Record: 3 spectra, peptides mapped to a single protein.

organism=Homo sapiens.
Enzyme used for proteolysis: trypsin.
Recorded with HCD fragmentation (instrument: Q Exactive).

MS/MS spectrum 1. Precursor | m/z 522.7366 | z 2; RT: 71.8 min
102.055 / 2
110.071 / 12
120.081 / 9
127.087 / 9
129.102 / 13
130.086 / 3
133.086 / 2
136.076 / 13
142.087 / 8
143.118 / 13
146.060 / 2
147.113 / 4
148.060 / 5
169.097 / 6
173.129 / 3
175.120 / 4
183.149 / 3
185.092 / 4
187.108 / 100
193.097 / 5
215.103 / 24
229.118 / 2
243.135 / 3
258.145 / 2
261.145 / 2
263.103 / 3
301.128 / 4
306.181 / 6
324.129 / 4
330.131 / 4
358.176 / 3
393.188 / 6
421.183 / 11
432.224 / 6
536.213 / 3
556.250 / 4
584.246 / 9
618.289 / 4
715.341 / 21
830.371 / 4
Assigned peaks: 432.224 -> y3+; 618.289 -> y5+; 715.341 -> y6+; 358.176 -> y6++; 830.371 -> y7+; 215.103 -> b2+; 330.131 -> b3+; 187.108 -> a2+; 301.128 -> int(HY); 324.129 -> int(GEH); 421.183 -> int(PGEH); 584.246 -> int(PGEHY); 102.055 -> E immonium; 110.071 -> H immonium; 136.076 -> Y immonium
Matches:
1. DVDPGEHYI (prob. 95%)

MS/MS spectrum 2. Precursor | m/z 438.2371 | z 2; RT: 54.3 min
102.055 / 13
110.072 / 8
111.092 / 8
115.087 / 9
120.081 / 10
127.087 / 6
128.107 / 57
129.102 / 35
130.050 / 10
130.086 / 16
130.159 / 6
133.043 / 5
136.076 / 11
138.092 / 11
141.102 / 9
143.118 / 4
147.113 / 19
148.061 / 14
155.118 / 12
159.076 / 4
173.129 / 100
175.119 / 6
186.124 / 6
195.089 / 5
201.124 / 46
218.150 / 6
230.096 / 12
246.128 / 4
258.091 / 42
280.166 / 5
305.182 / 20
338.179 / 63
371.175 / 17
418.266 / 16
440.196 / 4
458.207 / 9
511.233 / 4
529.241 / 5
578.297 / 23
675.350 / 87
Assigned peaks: 147.113 -> y1+; 218.150 -> y2+; 305.182 -> y3+; 418.266 -> y4+; 578.297 -> y5+; 675.350 -> y6+; 338.179 -> y6++; 201.124 -> b2+; 458.207 -> b4+; 129.102 -> y1-H2O+; 130.086 -> y1-NH3+; 280.166 -> b3-H2O+; 440.196 -> b4-H2O+; 173.129 -> a2+; 159.076 -> int(SA); 230.096 -> int(PC[Carbamidomethyl]-CO); 258.091 -> int(PC[Carbamidomethyl]); 371.175 -> int(PC[Carbamidomethyl]I); 529.241 -> int(PC[Carbamidomethyl]ISA); 133.043 -> C(cam) immonium
Matches:
1. VTPC[Carbamidomethyl]ISAK (prob. 99%)

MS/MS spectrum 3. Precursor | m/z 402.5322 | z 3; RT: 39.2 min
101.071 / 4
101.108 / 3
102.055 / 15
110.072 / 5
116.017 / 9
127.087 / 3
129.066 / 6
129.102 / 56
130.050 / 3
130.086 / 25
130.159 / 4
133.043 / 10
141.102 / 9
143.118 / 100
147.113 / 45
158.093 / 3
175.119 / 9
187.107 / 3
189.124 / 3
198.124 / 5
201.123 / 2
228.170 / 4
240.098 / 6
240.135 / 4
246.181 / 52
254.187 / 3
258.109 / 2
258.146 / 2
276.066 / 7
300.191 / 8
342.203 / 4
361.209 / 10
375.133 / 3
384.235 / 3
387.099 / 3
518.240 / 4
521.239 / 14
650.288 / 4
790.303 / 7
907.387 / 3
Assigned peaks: 147.113 -> y1+; 246.181 -> y2+; 361.209 -> y3+; 521.239 -> y4+; 650.288 -> y5+; 907.387 -> y7+; 518.240 -> y8++; 129.102 -> y1-H2O+; 130.086 -> y1-NH3+; 228.170 -> y2-H2O+; 141.102 -> b2-H2O++; 143.118 -> a1+; 240.098 -> int(EQ-H2O); 240.135 -> int(KE-H2O); 258.109 -> int(EQ); 258.146 -> int(KE); 276.066 -> int(C[Carbamidomethyl]D); 375.133 -> int(C[Carbamidomethyl]DV); 101.071 -> Q immonium; 101.108 -> K immonium; 102.055 -> E immonium; 133.043 -> C(cam) immonium
Matches:
1. [Carbamidomethyl]-LKEQEC[Carbamidomethyl]DVK (prob. 90%)

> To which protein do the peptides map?
Arginase-1 (ARG1, P05089).

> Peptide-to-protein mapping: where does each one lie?
LKEQECDVK (40-48), VTPCISAK (165-172), DVDPGEHYI (181-189).

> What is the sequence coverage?
They cover 26 of 322 residues (8%).